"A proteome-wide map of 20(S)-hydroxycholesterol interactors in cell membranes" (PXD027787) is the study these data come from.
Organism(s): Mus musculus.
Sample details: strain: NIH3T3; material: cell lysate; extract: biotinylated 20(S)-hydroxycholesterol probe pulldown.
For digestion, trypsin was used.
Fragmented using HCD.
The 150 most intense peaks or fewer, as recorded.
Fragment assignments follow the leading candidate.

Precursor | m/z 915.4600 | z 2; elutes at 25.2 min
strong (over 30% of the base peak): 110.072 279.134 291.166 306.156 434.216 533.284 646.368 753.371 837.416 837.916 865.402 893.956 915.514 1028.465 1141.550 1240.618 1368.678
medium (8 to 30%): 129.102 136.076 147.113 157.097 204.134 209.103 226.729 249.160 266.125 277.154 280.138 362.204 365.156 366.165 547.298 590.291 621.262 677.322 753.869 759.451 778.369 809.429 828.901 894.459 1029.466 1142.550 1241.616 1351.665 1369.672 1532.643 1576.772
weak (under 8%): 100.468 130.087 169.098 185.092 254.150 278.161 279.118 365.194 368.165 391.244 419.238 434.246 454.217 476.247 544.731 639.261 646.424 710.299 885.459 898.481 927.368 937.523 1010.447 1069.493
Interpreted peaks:
110.072: immonium H
129.102: a1
130.087: y1-NH3
136.076: immonium Y
147.113: y1
157.097: b1
169.098: int. PA
204.134: y2
209.103: int. AH
249.160: int. LY-CO
254.150: b2
266.125: int. HQ
277.154: int. LY
291.166: y3
306.156: int. PAH
362.204: y4
365.194: int. HQV
434.216: int. PAHQ
476.247: y5
533.284: int. PAHQV
590.291: y7
646.368: int. PAHQVL
677.322: y8
753.371: y15++
753.869: y15++ iso1
778.369: y9
828.901: y17-NH3++
837.416: y17++
837.916: y17++ iso1
865.402: y10
1010.447: y11-H2O
1028.465: y11
1029.466: y11 iso1
1141.550: y12
1142.550: y12 iso1
1368.678: y14
1369.672: y14 iso1
1576.772: y16
Rank 1: (carb)-IPAHQVLYSTSGGNASGK (prob. 90%)
PTMs: carbamylation on the N-terminus
Molecular formula: C78H124N24O27
Bond coverage: 15 of 17
Source protein: Myoferlin (Myof, Q69ZN7)
Precursor neutral mass: 1828.905 Da
Order not shown by the fragments: Q5-V6